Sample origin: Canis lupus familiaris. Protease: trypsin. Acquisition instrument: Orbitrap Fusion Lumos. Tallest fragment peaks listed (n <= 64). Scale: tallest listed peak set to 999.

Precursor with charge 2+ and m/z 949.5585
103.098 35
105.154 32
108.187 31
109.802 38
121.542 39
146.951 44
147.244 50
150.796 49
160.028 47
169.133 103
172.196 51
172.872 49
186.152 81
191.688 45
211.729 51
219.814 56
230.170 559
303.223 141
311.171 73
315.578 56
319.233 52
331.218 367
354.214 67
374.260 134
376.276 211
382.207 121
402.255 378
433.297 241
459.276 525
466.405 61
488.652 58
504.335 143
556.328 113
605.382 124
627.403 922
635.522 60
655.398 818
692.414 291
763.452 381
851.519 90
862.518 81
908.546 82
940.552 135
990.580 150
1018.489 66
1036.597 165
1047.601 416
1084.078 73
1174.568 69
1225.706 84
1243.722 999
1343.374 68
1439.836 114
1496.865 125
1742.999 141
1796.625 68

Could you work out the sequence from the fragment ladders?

The precursor m/z of 949.5585 at charge 2+ translates to a neutral mass of 1897.102 Da.

Starting from water plus a proton (19.018), the y series reads from the C-terminus:
y1 376.276: +357.258 = K(+229.16)
y2 433.297: +57.021 = G
y3 504.335: +71.038 = A
y4 605.382: +101.047 = T
y5 692.414: +87.032 = S
y6 763.452: +71.038 = A
y7 862.518: +99.066 = V
y? 990.580: +128.062 = a gap, perhaps Q, or A + G
y? 1047.601: +57.021 = G
y? 1243.722: +196.121 = a gap, perhaps P + V
y? 1439.836: +196.114 = a gap, perhaps P + V
y? 1496.865: +57.029 = G
The gap from the last y ion to the whole peptide (MH+) is 401.24, which corresponds to a gap, perhaps A + T, after taking off the terminal +229.16

From the N-terminus, the b series, with one proton (1.007) as its origin:
b1 331.218: +330.211 = T with the terminal +229.16
b2 402.255: +71.037 = A
b3 459.276: +57.021 = G
b4 556.328: +97.052 = P
b5 655.398: +99.070 = V
b7 851.519: +196.121 = a gap, perhaps P + V
b8 908.546: +57.027 = G
b? 1036.597: +128.051 = a gap, perhaps Q, or A + G

Putting the steps together: (+229.16)-TAGPV{196.121}G{128.051}VASTAGK(+229.16). This is not a full sequence.

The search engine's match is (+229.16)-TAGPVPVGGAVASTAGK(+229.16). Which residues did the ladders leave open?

196.121: PV, 196.121 by calculation
128.051: GA, 128.059 by calculation
Total: 1897.104 Da calculated, 1897.102 Da from the precursor.

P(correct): 99%
Ions assigned:
- 230.17: tag ion
- 303.22: a1
- 311.17: int. PVGG
- 331.22: b1
- 374.26: a2
- 376.28: y1
- 382.21: int. PVGGA
- 402.26: b2
- 433.30: y2
- 459.28: b3
- 504.34: y3
- 556.33: b4
- 605.38: y4
- 627.40: a5
- 655.40: b5
- 692.41: y5
- 763.45: y6
- 851.52: b7
- 862.52: y7
- 908.55: b8
- 940.55: precursor-H2O++
- 990.58: y9
- 1036.60: b10
- 1047.60: y10
- 1225.71: y12-H2O
- 1243.72: y12
- 1439.84: y14
- 1496.87: y15